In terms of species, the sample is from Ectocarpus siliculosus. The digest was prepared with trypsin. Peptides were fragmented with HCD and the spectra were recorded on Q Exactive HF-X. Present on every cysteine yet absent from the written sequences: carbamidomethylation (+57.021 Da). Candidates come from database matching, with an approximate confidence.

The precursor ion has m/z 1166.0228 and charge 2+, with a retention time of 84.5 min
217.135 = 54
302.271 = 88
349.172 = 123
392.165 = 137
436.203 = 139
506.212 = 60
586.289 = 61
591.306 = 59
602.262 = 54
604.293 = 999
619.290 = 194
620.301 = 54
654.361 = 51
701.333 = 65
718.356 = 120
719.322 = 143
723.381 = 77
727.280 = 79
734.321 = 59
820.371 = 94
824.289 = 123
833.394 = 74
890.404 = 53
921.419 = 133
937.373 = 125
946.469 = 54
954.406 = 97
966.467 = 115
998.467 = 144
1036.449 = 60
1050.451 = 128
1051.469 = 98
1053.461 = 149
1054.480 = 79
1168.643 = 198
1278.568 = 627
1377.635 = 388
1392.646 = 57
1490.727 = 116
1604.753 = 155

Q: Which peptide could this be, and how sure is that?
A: GYDPFM[Oxidation]NLVLDETTDPASSDK (confidence 99%)

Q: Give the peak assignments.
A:
y3 349.172
internal PFM[Oxidation] 392.165
y4 436.203
y6-H2O 586.289
y6 604.293
internal PFM[Oxidation]NL 619.290
internal PFM[Oxidation]NLV 718.356
y7 719.322
b6 727.280
y8 820.371
b7-NH3 824.289
b8-CH4SO 890.404
y9 921.419
b8-NH3 937.373
b8 954.406
y18-CH4SO 2+ 966.467
y18 2+ 998.467
b9-NH3 1036.449
y10 1050.451
b9 1053.461
y12 1278.568
y13 1377.635
y14 1490.727
y15 1604.753